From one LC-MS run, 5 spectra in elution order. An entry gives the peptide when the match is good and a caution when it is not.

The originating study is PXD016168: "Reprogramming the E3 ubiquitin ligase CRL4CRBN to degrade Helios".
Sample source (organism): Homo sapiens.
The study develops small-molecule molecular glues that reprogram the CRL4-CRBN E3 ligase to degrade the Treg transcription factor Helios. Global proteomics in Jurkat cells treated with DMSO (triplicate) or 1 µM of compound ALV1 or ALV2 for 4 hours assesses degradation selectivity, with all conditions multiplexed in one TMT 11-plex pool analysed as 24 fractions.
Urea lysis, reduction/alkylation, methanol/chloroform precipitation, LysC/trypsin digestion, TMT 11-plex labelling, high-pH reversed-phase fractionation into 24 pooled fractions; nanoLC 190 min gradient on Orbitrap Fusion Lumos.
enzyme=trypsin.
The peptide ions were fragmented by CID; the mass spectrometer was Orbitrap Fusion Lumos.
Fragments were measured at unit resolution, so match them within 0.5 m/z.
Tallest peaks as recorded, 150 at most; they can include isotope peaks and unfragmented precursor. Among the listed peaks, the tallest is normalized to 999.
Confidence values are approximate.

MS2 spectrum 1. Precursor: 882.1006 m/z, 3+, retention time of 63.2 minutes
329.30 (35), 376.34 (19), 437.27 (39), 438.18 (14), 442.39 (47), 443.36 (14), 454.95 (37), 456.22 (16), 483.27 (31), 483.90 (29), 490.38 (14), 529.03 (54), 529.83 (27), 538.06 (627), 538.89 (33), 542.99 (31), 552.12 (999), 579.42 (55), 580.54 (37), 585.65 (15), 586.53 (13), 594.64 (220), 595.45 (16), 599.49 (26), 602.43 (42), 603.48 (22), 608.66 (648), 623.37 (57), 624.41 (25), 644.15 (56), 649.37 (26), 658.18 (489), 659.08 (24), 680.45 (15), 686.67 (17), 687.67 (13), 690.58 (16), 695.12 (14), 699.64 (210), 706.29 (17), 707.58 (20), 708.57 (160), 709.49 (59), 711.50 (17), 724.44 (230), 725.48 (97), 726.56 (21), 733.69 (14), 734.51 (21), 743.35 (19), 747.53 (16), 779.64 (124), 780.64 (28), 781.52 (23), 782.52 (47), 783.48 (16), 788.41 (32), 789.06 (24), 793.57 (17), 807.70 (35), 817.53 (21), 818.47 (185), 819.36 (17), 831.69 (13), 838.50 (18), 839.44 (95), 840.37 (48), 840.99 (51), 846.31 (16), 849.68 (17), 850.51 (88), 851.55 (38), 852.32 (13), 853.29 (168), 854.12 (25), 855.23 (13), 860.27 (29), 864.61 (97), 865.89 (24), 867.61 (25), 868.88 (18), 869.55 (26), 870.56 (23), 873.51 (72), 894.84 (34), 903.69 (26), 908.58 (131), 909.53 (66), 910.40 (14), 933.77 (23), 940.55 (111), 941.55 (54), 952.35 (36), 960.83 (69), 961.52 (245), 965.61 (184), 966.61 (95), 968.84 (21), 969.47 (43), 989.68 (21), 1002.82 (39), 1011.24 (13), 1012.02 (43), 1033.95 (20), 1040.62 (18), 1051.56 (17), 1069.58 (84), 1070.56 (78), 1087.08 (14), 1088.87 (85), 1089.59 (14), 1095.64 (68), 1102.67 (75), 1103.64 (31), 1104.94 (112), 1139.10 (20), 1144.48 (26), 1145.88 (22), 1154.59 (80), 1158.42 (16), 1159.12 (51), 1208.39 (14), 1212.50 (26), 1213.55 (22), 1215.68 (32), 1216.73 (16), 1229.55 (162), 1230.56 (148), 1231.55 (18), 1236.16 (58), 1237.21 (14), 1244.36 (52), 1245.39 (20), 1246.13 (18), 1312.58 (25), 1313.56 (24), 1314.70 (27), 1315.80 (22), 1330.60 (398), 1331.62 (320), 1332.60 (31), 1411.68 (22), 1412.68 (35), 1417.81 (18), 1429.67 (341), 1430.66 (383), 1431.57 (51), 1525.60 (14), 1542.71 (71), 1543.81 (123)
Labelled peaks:
ion	m/z
y3+ +VYR	437.27
y5+ +GE	623.37
y6+ +T	724.44
y7+ +N(+0.98)	839.44
y8+ +T	940.55
y9+ +E	1069.58
y10+ +C(+57.02)	1229.55
y11+ +T	1330.60
y12+ +V	1429.67
y13+ +I	1542.71
b1+ +(+229.16)-V	329.30
b2+ +L	442.39
b3+ +H	579.42
b6+ +EAE	908.58
b7+ +G	965.61
b8+ +H	1102.67
b8++	552.12
b9+ +I	1215.68
b9++	608.66
b10++ +V	658.18
b13++ +TC(+57.02)E	853.29
b18++	1104.94
b11-H2O++	699.64
b4+ or b11++	708.57
b12-H2O++ or b5+	779.64
y3+ isotope	438.18
b2+ isotope	443.36
y5+ isotope	624.41
y6+ isotope	725.48
b6+ isotope	909.53
y8+ isotope	941.55
b7+ isotope	966.61
b8+ isotope	1103.64
b9+ isotope	1216.73
y10+ isotope	1230.56
y11+ isotope	1331.62
Putative peptide: (+229.16)-VLHEAEGHIVTC(+57.02)ETN(+0.98)TGEVYR
P(correct): 98%
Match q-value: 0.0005

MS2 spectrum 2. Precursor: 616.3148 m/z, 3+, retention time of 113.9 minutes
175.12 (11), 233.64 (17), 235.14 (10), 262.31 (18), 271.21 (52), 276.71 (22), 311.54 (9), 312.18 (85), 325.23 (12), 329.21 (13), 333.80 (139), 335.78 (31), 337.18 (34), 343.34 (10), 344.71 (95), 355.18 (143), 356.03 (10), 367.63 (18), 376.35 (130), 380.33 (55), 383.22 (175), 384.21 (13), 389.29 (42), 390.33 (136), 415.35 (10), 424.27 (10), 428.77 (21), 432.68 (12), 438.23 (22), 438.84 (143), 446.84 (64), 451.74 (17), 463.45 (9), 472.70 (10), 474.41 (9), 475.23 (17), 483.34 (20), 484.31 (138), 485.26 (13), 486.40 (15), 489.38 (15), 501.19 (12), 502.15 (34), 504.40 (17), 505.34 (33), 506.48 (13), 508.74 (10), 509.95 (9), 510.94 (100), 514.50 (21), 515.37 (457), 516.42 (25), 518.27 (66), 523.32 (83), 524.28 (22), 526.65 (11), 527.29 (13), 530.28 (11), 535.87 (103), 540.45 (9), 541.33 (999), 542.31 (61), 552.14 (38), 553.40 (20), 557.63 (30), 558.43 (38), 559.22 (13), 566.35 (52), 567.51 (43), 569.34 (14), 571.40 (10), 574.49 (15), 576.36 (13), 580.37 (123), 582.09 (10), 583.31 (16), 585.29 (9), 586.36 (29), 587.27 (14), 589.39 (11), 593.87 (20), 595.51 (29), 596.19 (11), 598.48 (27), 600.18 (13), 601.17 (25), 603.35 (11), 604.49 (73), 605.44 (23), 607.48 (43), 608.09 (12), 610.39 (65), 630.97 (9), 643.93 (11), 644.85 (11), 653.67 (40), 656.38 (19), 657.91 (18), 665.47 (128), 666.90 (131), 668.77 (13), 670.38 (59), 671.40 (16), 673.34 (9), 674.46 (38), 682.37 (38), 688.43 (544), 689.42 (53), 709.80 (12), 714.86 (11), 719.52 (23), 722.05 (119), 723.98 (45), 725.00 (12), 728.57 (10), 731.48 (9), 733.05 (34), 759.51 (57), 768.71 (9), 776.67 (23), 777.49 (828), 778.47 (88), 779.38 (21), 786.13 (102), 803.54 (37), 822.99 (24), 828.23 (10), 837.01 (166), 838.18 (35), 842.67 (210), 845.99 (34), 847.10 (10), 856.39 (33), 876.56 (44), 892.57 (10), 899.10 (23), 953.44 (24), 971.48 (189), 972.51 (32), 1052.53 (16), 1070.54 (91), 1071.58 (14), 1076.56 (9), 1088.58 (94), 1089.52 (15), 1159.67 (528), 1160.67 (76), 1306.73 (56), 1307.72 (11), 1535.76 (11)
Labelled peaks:
ion	m/z
y2+ +HR	312.18
y3+ +A	383.22
y4+ +T	484.31
y5+ +G	541.33
y5++	271.21
y6+ +F	688.43
y6++	344.71
y7++ +A	380.33
y9+ +N(-17.03)D	971.48
y10+ +V	1070.54
y12++ +VY	666.90
b3+ +(+229.16)-LGD	515.37
b5+ +VY	777.49
b6+ +V	876.56
b8+ +N(-17.03)D	1088.58
b9+ +A	1159.67
b9++	580.37
b10+ +F	1306.73
b11++ +G	682.37
b12++ +T	733.05
b14++ +AH	837.01
y5-H2O+	523.32
y6-H2O+	670.38
y8-H2O++	428.77
y9-H2O+	953.44
b12-H2O++	723.98
y10++ or b8-H2O++	535.87
y3+ isotope	384.21
y4+ isotope	485.26
b3+ isotope	516.42
y5+ isotope	542.31
y6-H2O+ isotope	671.40
y6+ isotope	689.42
b5+ isotope	778.47
y9+ isotope	972.51
y10+ isotope	1071.58
b8+ isotope	1089.52
b9+ isotope	1160.67
b10+ isotope	1307.72
Putative peptide: (+229.16)-LGDVYVN(-17.03)DAFGTAHR
P(correct): 75%
Next best: something else (prob. 25%)

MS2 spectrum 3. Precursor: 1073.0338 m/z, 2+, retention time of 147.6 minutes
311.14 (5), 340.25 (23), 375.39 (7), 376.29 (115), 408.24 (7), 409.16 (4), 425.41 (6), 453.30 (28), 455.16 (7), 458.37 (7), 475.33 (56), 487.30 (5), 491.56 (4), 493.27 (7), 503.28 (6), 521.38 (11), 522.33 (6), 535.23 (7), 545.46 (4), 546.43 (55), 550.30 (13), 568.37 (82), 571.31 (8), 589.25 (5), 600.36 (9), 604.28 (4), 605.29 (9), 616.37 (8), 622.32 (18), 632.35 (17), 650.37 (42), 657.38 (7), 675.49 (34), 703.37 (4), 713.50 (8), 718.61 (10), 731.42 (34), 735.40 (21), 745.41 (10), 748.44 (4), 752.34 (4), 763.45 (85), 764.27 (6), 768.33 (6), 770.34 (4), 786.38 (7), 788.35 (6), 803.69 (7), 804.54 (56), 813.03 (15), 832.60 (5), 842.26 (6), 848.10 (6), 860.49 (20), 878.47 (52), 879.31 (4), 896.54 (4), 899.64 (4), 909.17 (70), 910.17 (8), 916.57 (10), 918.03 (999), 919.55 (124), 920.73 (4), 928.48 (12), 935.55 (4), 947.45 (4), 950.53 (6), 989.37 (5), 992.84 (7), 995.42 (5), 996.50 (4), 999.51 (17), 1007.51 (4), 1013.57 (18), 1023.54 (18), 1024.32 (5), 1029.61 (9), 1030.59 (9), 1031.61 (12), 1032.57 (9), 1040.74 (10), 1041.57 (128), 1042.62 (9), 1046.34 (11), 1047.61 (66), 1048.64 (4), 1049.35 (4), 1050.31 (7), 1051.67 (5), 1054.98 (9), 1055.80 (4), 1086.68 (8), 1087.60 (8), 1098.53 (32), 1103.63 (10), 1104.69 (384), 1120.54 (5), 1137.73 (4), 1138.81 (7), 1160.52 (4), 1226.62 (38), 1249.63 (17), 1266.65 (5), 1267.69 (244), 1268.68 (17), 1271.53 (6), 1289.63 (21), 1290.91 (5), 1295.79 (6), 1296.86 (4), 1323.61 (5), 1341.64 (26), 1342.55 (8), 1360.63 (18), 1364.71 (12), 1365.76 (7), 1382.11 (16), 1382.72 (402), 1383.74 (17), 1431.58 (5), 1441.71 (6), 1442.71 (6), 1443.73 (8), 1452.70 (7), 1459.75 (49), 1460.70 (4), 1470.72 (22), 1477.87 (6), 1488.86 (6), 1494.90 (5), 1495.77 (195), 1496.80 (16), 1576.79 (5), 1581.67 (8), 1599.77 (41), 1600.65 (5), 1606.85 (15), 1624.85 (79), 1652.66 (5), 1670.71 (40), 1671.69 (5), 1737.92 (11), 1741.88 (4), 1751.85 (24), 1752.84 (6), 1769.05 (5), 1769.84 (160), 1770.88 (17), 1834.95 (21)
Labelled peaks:
ion	m/z
y1+ +K(+229.16)	376.29
y2+ +V	475.33
y3+ +A	546.43
y4+ +E	675.49
y5+ +E	804.54
y6+ +D	919.55
y7+ +Q	1047.61
y8+ +G	1104.69
y9+ +Y	1267.69
y10+ +D	1382.72
y11+ +I	1495.77
y12+ +E	1624.85
y14+ +PL	1834.95
y14++	918.03
b5+	650.37
b6+ +I	763.45
b7+ +D	878.47
b8+ +Y	1041.57
b9+ +G	1098.53
b10+ +Q	1226.62
b11+ +D	1341.64
b12+ +E	1470.72
b13+ +E	1599.77
b14+ +A	1670.71
b15+ +V	1769.84
y14-H2O++	909.17
b15-H2O+	1751.85
a6+	735.40
b6+ isotope	764.27
b7+ isotope	879.31
y6+ isotope	920.73
b8+ isotope	1042.62
y7+ isotope	1048.64
y9+ isotope	1268.68
b11+ isotope	1342.55
y10+ isotope	1383.74
y11+ isotope	1496.80
b13+ isotope	1600.65
b14+ isotope	1671.69
b15+ isotope	1770.88
Putative peptide: FYPLEIDYGQDEEAVK(+229.16)
P(correct): 99%
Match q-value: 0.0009

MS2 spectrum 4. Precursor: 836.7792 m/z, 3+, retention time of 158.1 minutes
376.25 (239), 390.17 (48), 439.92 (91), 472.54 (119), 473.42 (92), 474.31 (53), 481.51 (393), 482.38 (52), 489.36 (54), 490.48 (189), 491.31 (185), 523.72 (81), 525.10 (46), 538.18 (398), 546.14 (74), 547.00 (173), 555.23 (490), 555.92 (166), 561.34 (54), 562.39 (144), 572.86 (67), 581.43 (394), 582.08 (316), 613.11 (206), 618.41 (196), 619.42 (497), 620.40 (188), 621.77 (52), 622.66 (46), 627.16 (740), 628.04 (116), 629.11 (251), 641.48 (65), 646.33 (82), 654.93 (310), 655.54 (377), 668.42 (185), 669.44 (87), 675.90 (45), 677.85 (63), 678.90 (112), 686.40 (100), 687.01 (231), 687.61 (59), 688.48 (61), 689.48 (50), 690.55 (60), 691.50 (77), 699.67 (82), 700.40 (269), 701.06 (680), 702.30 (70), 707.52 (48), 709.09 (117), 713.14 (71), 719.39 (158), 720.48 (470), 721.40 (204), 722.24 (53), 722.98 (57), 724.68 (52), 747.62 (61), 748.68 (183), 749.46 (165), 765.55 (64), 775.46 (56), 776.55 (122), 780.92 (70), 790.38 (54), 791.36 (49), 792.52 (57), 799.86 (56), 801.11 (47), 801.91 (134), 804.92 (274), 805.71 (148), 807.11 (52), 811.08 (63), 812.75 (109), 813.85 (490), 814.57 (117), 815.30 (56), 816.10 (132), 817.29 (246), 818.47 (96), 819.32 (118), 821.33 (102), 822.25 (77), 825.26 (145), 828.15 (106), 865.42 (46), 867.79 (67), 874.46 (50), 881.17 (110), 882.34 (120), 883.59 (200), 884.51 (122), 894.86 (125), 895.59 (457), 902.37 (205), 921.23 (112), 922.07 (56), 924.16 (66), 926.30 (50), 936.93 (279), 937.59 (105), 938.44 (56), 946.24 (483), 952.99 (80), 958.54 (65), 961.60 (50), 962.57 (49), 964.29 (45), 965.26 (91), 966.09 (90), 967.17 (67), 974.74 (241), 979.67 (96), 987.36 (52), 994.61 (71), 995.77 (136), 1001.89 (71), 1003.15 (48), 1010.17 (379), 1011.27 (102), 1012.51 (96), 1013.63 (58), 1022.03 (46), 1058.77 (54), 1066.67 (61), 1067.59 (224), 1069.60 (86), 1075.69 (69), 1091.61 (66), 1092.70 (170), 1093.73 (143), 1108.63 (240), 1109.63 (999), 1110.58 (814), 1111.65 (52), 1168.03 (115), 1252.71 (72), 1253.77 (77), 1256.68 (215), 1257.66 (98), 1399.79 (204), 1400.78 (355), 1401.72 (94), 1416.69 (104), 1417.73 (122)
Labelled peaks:
ion	m/z
y1+ +K(+229.16)	376.25
y3+ +AN(+0.98)	562.39
y4+ +G	619.42
y5+ +T	720.48
y6+ +Y	883.59
y8+ +PE	1109.63
y9+ +F	1256.68
y9++	629.11
y10+ +C(+57.02)	1416.69
y10++	709.09
y12++ +TI	816.10
y14++ +PL	921.23
b3+ +(+229.16)-ITH	581.43
b4+ +S	668.42
b6++ +PL	439.92
b7+ +T	979.67
b7++	490.48
b8+ +I	1092.70
b8++	547.00
b9+ +C(+57.02)	1252.71
b9++	627.16
b10+ +F	1399.79
b12++ +PE	813.85
y8-H2O+	1091.61
b7-H2O+	961.60
y4+ isotope	620.40
b4+ isotope	669.44
y5+ isotope	721.40
y6+ isotope	884.51
b8+ isotope	1093.73
y8+ isotope	1110.58
y9+ isotope	1257.66
Putative peptide: (+229.16)-ITHSPLTIC(+57.02)FPEYTGAN(+0.98)K(+229.16)
P(correct): 95%
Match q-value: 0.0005

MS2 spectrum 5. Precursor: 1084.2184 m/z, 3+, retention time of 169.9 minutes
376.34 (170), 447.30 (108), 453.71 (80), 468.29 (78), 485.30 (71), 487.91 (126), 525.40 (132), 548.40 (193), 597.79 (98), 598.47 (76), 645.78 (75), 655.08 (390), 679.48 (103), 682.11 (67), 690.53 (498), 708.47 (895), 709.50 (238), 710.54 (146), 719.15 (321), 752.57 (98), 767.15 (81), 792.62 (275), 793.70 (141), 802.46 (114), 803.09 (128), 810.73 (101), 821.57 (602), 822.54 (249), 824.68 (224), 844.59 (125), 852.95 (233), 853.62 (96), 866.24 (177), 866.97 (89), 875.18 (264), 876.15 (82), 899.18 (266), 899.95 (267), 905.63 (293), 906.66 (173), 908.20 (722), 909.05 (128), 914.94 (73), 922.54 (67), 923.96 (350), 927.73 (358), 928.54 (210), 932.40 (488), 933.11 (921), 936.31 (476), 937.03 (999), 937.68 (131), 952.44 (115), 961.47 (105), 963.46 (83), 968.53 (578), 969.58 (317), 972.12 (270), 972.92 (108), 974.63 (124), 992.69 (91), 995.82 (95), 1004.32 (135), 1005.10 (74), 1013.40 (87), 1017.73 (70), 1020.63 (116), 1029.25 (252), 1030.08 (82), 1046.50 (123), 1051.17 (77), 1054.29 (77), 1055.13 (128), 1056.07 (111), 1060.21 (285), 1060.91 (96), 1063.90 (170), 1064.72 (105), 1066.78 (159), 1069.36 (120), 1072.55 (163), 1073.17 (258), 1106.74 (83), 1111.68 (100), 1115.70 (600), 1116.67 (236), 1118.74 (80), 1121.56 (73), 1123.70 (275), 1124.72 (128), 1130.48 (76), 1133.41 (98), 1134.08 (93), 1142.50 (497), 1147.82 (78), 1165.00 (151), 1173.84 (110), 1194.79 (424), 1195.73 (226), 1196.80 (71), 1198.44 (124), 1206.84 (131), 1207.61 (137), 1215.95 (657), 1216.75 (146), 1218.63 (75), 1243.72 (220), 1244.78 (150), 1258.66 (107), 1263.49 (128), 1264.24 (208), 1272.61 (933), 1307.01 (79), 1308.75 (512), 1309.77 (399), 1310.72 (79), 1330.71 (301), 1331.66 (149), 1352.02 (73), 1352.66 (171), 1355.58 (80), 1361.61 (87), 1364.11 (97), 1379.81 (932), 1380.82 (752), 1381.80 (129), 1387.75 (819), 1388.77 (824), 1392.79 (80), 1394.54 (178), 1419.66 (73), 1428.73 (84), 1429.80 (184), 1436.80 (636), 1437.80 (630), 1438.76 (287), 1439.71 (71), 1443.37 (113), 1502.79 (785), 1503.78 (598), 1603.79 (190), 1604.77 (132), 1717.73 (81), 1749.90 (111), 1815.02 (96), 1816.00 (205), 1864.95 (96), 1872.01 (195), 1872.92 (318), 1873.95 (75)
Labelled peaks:
ion	m/z
y1+ +K(+229.16)	376.34
y2+ +A	447.30
y3+ +T	548.40
y4+ +C(+57.02)	708.47
y5+ +I	821.57
y6+ +F	968.53
y7+ +F	1115.70
y8+ +Q	1243.72
y9+ +S	1330.71
y10+ +G	1387.75
y11+ +N(+0.98)	1502.79
y12+ +T	1603.79
y12++	802.46
y14+ +PN	1815.02
y14++	908.20
y15+ +G	1872.01
y15++	936.31
y16++ +A	972.12
y17++ +N	1029.25
y20++ +SMA	1173.84
b2+ +(+229.16)-HT	468.29
b3+ +G	525.40
b5+ +PG	679.48
b6+ +I	792.62
b7+ +L	905.63
b8+ +S	992.69
b9+ +M	1123.70
b10+ +A	1194.79
b11+ +N	1308.75
b11++	655.08
b12+ +A	1379.81
b12++	690.53
b13+ +G	1436.80
b13++	719.15
b15++ +PN	824.68
b16++ +T	875.18
b17++ +N(+0.98)	932.40
b21++	1142.50
b22++ +F	1215.95
b23++ +I	1272.61
b8-H2O+	974.63
b22-H2O++	1206.84
y4+ isotope	709.50
b6+ isotope	793.70
y5+ isotope	822.54
b7+ isotope	906.66
y6+ isotope	969.58
y7+ isotope	1116.67
b9+ isotope	1124.72
b10+ isotope	1195.73
y8+ isotope	1244.78
b11+ isotope	1309.77
y9+ isotope	1331.66
b12+ isotope	1380.82
y10+ isotope	1388.77
b13+ isotope	1437.80
y11+ isotope	1503.78
y12+ isotope	1604.77
Putative peptide: (+229.16)-HTGPGILSMANAGPNTN(+0.98)GSQFFIC(+57.02)TAK(+229.16)
P(correct): 95%
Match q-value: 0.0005